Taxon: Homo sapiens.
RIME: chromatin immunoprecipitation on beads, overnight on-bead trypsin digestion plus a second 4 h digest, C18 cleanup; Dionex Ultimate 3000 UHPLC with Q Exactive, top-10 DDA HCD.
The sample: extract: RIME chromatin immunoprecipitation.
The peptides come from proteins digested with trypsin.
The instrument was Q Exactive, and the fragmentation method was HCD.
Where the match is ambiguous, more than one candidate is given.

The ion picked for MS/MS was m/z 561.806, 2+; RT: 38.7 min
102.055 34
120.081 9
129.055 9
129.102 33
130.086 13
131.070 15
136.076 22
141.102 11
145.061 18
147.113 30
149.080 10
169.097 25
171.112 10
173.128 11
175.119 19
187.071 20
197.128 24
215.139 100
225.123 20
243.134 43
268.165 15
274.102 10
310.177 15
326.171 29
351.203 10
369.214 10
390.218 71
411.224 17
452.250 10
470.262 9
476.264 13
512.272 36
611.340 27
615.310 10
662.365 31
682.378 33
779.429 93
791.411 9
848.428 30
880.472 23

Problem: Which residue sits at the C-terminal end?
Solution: Lysine, i.e. K.

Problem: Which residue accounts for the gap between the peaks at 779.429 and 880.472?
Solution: The difference is 101.043, which corresponds to threonine (T), residue mass 101.048.

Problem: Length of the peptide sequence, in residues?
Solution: The peptide is 9 residues long.

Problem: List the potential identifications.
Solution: ELTKEDLFK
Estimated probability: 98%

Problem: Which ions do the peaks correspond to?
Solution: 147.113 -> y1, 326.171 -> y5^2+, 779.429 -> y6, 390.218 -> y6^2+, 880.472 -> y7, 243.134 -> b2, 129.102 -> y1-H2O, 130.086 -> y1-NH3, 225.123 -> b2-H2O, 102.055 -> a1, 215.139 -> a2, 120.081 -> F immonium

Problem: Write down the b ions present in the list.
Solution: b2.

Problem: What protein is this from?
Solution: Sororin (CDCA5, Q96FF9), residues 96 to 104.

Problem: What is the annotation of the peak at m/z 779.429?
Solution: It is y6 at m/z 779.429: the last 6 residues (KEDLFK), charge 1+.